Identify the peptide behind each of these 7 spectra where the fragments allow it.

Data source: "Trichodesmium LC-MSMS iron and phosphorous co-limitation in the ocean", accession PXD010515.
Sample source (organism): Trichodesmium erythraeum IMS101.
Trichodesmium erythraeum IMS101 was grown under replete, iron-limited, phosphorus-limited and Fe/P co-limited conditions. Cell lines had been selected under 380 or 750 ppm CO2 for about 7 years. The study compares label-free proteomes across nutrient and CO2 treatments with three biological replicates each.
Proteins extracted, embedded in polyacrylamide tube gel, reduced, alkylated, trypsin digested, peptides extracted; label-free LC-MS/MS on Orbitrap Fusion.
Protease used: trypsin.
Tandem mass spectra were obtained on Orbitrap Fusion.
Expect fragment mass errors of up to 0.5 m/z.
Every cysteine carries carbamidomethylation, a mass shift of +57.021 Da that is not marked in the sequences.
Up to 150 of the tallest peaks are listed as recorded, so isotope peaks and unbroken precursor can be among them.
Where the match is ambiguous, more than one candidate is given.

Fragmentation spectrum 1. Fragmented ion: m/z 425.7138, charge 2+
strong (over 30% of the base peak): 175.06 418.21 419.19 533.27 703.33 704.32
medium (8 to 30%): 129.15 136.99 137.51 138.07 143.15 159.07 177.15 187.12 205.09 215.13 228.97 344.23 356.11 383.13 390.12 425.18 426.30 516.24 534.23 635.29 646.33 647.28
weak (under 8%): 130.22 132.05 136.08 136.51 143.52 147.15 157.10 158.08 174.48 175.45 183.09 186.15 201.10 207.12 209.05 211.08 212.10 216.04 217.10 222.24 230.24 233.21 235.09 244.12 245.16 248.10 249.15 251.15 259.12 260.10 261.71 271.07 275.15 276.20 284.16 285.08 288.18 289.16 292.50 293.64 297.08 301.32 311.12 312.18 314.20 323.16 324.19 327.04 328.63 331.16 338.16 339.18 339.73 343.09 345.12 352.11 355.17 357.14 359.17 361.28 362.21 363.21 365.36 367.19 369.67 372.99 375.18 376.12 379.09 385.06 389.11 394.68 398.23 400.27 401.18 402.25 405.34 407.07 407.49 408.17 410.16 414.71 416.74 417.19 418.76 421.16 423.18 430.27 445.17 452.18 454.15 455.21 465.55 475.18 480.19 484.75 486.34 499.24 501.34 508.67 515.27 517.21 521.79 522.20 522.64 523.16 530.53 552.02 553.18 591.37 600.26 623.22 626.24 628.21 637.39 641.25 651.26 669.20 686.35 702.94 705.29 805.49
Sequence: FGIDGWR
Probability: 0.99
PTMs: none
Bonds covered: 6 of 6
Neutral mass: 849.413 Da
Matched peaks: y1 at 175.06 | y2 at 361.28 | y3 at 418.21 | y4 at 533.27 | y5 at 646.33 | y6 at 703.33 | b2 at 205.09 | y2-NH3 at 344.23 | y4-H2O at 515.27 | y4-NH3 at 516.24 | b2-H2O at 187.12 | a2 at 177.15 | W immonium at 159.07 | y4-NH3 13C at 517.21 | y5 13C at 647.28

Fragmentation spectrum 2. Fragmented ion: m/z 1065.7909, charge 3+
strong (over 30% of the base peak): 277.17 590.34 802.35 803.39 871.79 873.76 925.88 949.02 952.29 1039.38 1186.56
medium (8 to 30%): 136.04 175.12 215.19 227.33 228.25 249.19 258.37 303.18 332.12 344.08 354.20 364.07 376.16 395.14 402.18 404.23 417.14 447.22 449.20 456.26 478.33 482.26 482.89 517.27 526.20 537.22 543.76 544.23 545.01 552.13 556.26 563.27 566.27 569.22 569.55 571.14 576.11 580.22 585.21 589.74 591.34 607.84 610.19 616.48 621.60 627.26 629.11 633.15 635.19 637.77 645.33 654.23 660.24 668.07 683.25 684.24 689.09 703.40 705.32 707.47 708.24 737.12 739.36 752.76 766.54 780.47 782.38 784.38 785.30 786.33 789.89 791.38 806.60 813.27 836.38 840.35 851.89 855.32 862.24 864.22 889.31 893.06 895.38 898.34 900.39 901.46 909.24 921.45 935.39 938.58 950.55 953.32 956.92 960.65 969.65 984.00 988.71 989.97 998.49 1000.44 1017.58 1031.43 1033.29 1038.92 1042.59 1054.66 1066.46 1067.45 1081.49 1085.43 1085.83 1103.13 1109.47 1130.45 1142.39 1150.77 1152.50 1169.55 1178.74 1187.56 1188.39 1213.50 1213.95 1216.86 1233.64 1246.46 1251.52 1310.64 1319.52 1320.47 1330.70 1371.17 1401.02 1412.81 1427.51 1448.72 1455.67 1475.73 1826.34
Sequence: IYAEMVGYGM[+15.9949]TCDAYHMTSPVPDGEGATR
Probability: 0.75
Competing matches: IYAEMVGYGMTCDAYHM[+15.9949]TSPVPDGEGATR, 0.10; another sequence or form, 0.15
Neutral mass: 3194.351 Da
Matched peaks for the first candidate: y1 at 175.12 | y4 at 404.23 | y6 at 590.34 | y7 at 705.32 | y8 at 802.35 | y9 at 901.46 | y10 at 998.49 | y11 at 1085.43 | y12 at 1186.56 | b2 at 277.17 | b14++ at 789.89 | b15++ at 871.79 | y8-H2O at 784.38 | y12-NH3 at 1169.55 | a2 at 249.19 | a4 at 449.20 | Y immonium at 136.04 | y6 13C at 591.34 | y12 13C at 1187.56

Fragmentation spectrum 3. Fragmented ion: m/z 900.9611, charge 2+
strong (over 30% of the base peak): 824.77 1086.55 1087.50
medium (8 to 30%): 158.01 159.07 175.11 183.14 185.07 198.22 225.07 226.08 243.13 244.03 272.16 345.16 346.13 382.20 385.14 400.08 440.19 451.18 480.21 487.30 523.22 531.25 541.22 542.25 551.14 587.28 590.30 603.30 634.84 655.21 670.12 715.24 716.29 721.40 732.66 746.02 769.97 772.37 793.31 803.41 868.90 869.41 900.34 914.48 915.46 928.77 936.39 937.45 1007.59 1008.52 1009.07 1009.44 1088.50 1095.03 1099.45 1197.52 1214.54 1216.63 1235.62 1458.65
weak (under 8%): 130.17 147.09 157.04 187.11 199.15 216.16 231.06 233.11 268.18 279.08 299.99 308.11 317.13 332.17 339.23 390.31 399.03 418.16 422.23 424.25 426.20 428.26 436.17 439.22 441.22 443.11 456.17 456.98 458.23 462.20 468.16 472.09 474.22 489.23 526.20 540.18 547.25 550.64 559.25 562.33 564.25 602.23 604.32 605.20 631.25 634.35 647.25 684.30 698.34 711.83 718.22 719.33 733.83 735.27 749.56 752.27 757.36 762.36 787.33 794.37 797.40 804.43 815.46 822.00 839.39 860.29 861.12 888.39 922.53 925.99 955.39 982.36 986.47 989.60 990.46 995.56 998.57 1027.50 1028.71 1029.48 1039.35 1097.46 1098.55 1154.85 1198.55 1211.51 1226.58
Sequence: TELGWQPSVTVEEGLR
Probability: 0.99
PTMs: none
Bonds covered: 10 of 15
Neutral mass: 1799.908 Da
Matched peaks: y1 at 175.11 | y3 at 345.16 | y4 at 474.22 | y5 at 603.30 | y7 at 803.41 | y9 at 989.60 | y10 at 1086.55 | y11 at 1214.54 | b2 at 231.06 | b5 at 587.28 | b6 at 715.24 | b9 at 998.57 | b10 at 1099.45 | y6-H2O at 684.30 | b6-NH3 at 698.34 | a5 at 559.25 | W immonium at 159.07 | y10 13C at 1087.50

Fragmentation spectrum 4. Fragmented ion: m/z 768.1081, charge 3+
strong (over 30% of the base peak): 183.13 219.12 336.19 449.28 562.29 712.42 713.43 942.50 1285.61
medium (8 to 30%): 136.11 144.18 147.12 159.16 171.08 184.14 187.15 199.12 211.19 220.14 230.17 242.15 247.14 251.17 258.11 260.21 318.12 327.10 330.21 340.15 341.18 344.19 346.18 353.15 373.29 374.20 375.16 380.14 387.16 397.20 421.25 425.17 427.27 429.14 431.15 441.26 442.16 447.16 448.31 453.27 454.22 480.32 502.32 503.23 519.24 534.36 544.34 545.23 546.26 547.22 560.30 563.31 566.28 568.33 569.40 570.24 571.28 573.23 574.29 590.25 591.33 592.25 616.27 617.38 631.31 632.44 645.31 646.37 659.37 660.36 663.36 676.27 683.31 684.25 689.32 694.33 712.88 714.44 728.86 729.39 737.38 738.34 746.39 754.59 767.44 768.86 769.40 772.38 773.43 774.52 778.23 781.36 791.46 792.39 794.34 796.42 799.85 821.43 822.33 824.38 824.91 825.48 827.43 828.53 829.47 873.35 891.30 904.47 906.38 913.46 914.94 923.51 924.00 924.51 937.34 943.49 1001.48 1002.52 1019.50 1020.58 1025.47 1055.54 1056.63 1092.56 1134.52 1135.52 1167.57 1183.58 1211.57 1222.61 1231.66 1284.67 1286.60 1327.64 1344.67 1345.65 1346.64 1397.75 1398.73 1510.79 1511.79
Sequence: VFPIPTHLLTQLDDPIEIIK
Probability: 0.99
PTMs: none
Bonds covered: 15 of 19
Neutral mass: 2301.302 Da
Matched peaks: y1 at 147.12 | y2 at 260.21 | y3 at 373.29 | y4 at 502.32 | y6 at 712.42 | y7 at 827.43 | y8 at 942.50 | y9 at 1055.54 | y10 at 1183.58 | y11 at 1284.67 | y12 at 1397.75 | y13 at 1510.79 | y16++ at 923.51 | b2 at 247.14 | b3 at 344.19 | b8++ at 453.27 | b10++ at 560.30 | y2-H2O at 242.15 | y8-H2O at 924.51 | a2 at 219.12 | y4 13C at 503.23 | y8 13C at 943.49 | y9 13C at 1056.63 | y12 13C at 1398.73 | y13 13C at 1511.79

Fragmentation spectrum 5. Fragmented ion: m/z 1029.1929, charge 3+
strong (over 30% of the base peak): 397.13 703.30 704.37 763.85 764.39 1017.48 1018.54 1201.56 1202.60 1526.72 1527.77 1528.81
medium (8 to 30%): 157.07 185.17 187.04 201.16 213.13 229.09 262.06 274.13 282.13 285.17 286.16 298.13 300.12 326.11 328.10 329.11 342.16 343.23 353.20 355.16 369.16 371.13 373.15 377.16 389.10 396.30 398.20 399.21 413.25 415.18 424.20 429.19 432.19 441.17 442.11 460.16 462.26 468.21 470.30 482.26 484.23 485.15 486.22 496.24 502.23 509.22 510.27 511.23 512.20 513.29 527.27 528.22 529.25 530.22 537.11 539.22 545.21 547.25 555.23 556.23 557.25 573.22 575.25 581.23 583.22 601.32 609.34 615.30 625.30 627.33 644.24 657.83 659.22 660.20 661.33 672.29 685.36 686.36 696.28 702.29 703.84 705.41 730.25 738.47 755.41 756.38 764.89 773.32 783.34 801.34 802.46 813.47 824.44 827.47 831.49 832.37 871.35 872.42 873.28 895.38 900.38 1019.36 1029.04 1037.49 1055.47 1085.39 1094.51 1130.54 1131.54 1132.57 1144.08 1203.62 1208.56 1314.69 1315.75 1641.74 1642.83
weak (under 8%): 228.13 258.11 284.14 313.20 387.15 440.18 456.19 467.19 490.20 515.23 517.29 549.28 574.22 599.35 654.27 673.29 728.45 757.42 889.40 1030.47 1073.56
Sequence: ADADSLVEVLGLNFDPDIAIGEKPGSSLDK
Probability: 0.99
PTMs: none
Bonds covered: 21 of 29
Neutral mass: 3084.557 Da
Matched peaks: y2 at 262.06 | y4 at 462.26 | y5 at 549.28 | y7 at 703.30 | y8 at 831.49 | y10 at 1017.48 | y11 at 1130.54 | y12 at 1201.56 | y13 at 1314.69 | y15 at 1526.72 | y15++ at 764.39 | y16 at 1641.74 | y17++ at 895.38 | y20++ at 1037.49 | b2 at 187.04 | b3 at 258.11 | b4 at 373.15 | b5 at 460.16 | b6 at 573.22 | b7 at 672.29 | b8 at 801.34 | b9 at 900.38 | b6-H2O at 555.23 | b7-H2O at 654.27 | b8-H2O at 783.34 | a6 at 545.21 | a7 at 644.24 | a8 at 773.32 | b6 13C at 574.22 | y8 13C at 832.37 | y10 13C at 1018.54 | y11 13C at 1131.54 | y12 13C at 1202.60 | y13 13C at 1315.75 | y16 13C at 1642.83

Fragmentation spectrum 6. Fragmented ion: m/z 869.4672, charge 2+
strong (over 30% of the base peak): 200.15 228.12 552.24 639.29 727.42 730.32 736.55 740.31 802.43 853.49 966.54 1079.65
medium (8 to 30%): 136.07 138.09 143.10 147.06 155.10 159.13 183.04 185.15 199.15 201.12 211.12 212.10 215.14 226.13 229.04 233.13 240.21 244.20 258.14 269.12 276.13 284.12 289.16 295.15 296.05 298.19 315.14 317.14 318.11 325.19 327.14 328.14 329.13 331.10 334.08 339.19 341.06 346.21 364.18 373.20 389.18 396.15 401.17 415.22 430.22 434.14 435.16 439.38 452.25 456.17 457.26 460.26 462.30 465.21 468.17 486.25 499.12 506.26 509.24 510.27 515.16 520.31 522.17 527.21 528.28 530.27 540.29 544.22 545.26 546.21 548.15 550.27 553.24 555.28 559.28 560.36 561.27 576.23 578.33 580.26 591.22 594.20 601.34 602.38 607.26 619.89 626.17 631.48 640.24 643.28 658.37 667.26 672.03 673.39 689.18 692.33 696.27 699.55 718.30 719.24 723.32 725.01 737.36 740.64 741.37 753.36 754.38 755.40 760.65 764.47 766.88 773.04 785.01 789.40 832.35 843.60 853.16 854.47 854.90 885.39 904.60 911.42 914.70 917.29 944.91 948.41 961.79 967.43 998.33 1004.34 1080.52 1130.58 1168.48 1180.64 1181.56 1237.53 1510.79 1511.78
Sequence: NLSDQTLLLTSYLEK
Probability: 0.99
PTMs: none
Bonds covered: 13 of 14
Neutral mass: 1736.920 Da
Matched peaks: y1 at 147.06 | y2 at 276.13 | y3 at 389.18 | y4 at 552.24 | y5 at 639.29 | y6 at 740.31 | y7 at 853.49 | y8 at 966.54 | y9 at 1079.65 | y10 at 1180.64 | y13 at 1510.79 | b2 at 228.12 | b3 at 315.14 | b4 at 430.22 | b8 at 885.39 | y2-H2O at 258.14 | y6-NH3 at 723.32 | b2-NH3 at 211.12 | b3-NH3 at 298.19 | b7-H2O at 754.38 | a2 at 200.15 | a5 at 530.27 | b5-H2O or y9++ at 540.29 | Y immonium at 136.07 | y4 13C at 553.24 | y7 13C at 854.47 | y8 13C at 967.43 | y9 13C at 1080.52 | y10 13C at 1181.56 | y13 13C at 1511.78

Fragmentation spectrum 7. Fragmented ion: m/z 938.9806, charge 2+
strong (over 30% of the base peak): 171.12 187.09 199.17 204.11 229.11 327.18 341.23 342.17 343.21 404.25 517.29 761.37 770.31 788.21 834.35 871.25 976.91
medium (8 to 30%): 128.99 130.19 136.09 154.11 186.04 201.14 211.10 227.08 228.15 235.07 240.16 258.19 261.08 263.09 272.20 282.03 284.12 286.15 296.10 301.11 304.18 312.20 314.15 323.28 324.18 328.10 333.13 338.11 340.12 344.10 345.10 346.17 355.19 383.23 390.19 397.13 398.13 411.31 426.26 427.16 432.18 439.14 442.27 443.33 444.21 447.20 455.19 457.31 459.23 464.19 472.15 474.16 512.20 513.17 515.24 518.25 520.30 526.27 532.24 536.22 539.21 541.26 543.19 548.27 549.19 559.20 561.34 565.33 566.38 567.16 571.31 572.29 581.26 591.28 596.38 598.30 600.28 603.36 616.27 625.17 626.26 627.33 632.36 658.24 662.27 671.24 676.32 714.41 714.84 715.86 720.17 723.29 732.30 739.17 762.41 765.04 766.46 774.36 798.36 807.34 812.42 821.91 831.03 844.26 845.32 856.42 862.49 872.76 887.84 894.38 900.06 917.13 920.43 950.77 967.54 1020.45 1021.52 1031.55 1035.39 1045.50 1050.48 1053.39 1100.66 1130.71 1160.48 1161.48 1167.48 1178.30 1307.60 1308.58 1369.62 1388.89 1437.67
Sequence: ILDVEFDGNLEDISLGK
Probability: 0.99
PTMs: none
Bonds covered: 10 of 16
Neutral mass: 1875.947 Da
Matched peaks: y2 at 204.11 | y4 at 404.25 | y5 at 517.29 | y6 at 632.36 | y7 at 761.37 | y10 at 1045.50 | y11 at 1160.48 | y12 at 1307.60 | b2 at 227.08 | b3 at 342.17 | y2-NH3 at 187.09 | y8-H2O at 856.42 | b3-H2O at 324.18 | a2 at 199.17 | a3 at 314.15 | y5 13C at 518.25 | y7 13C at 762.41 | y12 13C at 1308.58